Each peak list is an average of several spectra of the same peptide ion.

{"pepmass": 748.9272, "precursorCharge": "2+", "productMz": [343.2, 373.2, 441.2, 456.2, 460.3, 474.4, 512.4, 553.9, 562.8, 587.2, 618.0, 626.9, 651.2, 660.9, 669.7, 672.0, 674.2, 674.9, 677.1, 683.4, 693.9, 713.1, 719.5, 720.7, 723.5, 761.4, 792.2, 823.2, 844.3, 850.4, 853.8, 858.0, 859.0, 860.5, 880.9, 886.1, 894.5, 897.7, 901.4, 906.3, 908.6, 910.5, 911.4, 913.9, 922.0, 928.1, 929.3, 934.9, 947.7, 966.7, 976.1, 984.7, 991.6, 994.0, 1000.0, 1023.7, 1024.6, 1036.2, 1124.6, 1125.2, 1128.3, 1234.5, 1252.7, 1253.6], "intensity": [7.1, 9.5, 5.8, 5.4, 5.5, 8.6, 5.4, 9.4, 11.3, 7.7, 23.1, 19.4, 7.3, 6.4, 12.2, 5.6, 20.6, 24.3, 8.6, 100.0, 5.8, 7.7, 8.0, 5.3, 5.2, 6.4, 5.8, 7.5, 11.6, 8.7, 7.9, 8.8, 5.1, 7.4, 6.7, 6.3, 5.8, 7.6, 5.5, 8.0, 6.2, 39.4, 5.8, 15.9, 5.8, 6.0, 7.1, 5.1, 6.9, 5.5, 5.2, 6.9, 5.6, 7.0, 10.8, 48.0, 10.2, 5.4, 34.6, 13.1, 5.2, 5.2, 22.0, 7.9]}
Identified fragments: 373.2 is y3 +QLL, 474.4 is y4 +T, 587.2 is y5 +L, 984.7 is y8 +HFI, 910.5 is b8, 1023.7 is b9 +L, 1124.6 is b10 +T, 562.8 is b10²⁺, 1252.7 is b11 +Q, 626.9 is b11²⁺, 966.7 is y8-H2O, 683.4 is b12²⁺ or y6-NH3, 911.4 is b8+i, 1024.6 is b9+i, 1253.6 is b11+i
What it could be:
1) NVDLAHFILTQLL (99%)
Chemical formula: C70H113N17O19 | Share of listed intensity explained: 46% | Backbone bonds with an ion: 5 of 12 | Source protein: Probable phospholipase C20G8.02, mitochondrial (SPAC20G8.02, P87109) | Location: 745-757 | Residues whose order the peaks leave open: N1-A5, H6-I8

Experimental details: Source species: Schizosaccharomyces pombe. Fragmentation | CID. Fragment tolerance: 0.5 m/z.